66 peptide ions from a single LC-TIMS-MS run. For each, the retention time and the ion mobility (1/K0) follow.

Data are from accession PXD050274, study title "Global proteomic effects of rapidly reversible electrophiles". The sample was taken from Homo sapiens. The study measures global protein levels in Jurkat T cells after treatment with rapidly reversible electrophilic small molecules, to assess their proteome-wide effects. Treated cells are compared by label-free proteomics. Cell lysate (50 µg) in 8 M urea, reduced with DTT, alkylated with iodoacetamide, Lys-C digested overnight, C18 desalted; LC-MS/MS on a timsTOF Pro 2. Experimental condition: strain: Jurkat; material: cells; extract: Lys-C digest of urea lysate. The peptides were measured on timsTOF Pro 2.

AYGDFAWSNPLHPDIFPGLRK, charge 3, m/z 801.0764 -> 1/K0 0.961, RT 41.3 min
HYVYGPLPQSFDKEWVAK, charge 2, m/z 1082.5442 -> 1/K0 1.186, RT 34.0 min
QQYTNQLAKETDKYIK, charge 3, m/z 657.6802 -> 1/K0 0.903, RT 26.9 min
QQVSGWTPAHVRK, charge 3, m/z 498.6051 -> 1/K0 0.792, RT 19.5 min
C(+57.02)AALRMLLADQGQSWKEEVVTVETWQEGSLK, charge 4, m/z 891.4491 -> 1/K0 1.057, RT 45.7 min
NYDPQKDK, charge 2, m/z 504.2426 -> 1/K0 0.793, RT 12.1 min
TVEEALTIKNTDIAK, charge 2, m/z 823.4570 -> 1/K0 1.078, RT 28.1 min
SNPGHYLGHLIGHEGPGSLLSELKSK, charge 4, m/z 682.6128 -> 1/K0 0.927, RT 34.2 min
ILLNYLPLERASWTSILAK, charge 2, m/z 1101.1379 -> 1/K0 1.257, RT 47.8 min
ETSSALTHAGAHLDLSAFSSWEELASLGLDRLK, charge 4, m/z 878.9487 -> 1/K0 1.047, RT 50.0 min
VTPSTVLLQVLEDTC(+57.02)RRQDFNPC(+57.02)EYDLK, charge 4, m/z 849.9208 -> 1/K0 0.961, RT 46.9 min
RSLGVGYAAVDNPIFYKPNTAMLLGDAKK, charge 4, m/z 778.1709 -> 1/K0 1.006, RT 37.5 min
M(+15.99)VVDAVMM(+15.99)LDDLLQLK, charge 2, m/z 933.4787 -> 1/K0 1.137, RT 51.8 min
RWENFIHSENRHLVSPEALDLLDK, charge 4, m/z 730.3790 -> 1/K0 0.914, RT 35.9 min
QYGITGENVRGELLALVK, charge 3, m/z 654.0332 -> 1/K0 0.905, RT 40.7 min
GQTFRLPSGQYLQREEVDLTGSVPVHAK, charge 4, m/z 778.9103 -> 1/K0 1.003, RT 35.4 min
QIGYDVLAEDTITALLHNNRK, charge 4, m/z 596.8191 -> 1/K0 0.835, RT 45.6 min
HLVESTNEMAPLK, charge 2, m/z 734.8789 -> 1/K0 0.984, RT 24.8 min
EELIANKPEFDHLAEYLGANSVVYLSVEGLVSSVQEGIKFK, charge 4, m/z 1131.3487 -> 1/K0 1.257, RT 56.7 min
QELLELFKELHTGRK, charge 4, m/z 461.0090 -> 1/K0 0.760, RT 36.1 min
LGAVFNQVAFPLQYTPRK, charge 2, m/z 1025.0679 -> 1/K0 1.198, RT 40.0 min
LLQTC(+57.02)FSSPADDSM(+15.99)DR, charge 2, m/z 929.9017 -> 1/K0 1.075, RT 29.3 min
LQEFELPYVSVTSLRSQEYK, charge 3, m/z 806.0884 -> 1/K0 1.035, RT 40.9 min
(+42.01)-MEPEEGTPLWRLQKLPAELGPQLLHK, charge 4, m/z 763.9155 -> 1/K0 0.935, RT 45.0 min
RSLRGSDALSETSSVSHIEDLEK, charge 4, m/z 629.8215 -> 1/K0 0.934, RT 27.8 min
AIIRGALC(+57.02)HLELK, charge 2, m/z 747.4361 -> 1/K0 1.053, RT 29.4 min
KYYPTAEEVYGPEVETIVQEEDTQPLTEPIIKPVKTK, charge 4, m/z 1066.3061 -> 1/K0 1.138, RT 40.1 min
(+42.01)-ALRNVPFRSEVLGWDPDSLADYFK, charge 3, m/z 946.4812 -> 1/K0 1.005, RT 50.0 min
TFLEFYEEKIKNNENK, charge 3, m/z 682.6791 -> 1/K0 0.902, RT 33.8 min
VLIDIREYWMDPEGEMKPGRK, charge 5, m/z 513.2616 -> 1/K0 0.767, RT 38.2 min
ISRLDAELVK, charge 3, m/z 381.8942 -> 1/K0 0.718, RT 25.7 min
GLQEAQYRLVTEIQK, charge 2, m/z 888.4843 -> 1/K0 1.115, RT 31.7 min
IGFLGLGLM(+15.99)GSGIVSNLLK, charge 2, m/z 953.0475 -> 1/K0 1.133, RT 53.0 min
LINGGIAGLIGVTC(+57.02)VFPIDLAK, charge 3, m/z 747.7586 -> 1/K0 0.888, RT 54.5 min
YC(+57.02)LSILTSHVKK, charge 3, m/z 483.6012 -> 1/K0 0.754, RT 28.7 min
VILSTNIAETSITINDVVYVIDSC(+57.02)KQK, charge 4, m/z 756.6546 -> 1/K0 0.956, RT 49.1 min
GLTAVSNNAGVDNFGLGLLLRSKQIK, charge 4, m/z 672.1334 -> 1/K0 0.905, RT 40.8 min
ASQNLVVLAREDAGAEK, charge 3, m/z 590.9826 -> 1/K0 0.847, RT 28.7 min
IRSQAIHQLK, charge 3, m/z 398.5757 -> 1/K0 0.712, RT 15.5 min
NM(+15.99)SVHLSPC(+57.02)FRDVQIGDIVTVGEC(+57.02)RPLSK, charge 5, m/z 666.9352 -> 1/K0 0.939, RT 36.6 min
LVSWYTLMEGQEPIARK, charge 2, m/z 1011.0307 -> 1/K0 1.211, RT 40.8 min
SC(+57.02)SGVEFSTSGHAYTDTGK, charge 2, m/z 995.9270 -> 1/K0 1.170, RT 23.5 min
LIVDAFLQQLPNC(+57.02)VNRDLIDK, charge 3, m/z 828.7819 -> 1/K0 0.929, RT 46.8 min
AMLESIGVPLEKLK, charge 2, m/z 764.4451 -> 1/K0 1.064, RT 37.3 min
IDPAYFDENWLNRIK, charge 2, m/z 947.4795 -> 1/K0 1.144, RT 41.3 min
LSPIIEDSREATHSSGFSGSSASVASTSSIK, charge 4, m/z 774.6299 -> 1/K0 1.021, RT 29.2 min
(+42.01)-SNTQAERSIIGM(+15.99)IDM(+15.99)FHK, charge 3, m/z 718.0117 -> 1/K0 0.925, RT 37.3 min
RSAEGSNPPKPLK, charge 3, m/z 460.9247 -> 1/K0 0.753, RT 13.6 min
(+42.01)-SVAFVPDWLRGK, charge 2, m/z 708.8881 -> 1/K0 1.024, RT 45.6 min
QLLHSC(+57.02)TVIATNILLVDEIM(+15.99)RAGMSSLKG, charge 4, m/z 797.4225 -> 1/K0 0.995, RT 50.3 min
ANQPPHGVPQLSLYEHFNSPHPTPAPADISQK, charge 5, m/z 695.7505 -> 1/K0 0.932, RT 32.0 min
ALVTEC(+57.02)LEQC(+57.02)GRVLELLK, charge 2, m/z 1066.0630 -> 1/K0 1.238, RT 42.0 min
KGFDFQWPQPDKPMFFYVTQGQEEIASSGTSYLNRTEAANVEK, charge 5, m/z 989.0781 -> 1/K0 1.140, RT 45.0 min
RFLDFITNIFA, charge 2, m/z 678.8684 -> 1/K0 0.931, RT 54.5 min
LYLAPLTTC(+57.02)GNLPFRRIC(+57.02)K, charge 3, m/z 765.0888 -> 1/K0 0.961, RT 36.8 min
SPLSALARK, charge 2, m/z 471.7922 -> 1/K0 0.825, RT 23.5 min
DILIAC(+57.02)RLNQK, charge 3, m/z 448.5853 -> 1/K0 0.731, RT 28.7 min
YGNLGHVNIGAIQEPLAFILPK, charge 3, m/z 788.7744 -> 1/K0 1.033, RT 47.5 min
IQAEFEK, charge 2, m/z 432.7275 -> 1/K0 0.782, RT 21.2 min
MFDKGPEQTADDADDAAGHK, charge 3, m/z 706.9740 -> 1/K0 0.926, RT 20.9 min
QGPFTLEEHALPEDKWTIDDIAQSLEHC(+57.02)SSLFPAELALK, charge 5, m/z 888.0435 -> 1/K0 1.044, RT 50.9 min
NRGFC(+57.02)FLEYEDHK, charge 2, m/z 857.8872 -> 1/K0 1.030, RT 30.0 min
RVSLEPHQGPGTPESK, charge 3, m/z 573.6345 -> 1/K0 0.851, RT 17.8 min
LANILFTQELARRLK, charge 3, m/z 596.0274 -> 1/K0 0.841, RT 36.7 min
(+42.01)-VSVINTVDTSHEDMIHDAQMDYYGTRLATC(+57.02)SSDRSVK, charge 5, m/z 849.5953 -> 1/K0 0.993, RT 38.4 min
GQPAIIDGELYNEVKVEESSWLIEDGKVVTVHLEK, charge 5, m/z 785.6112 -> 1/K0 1.006, RT 44.3 min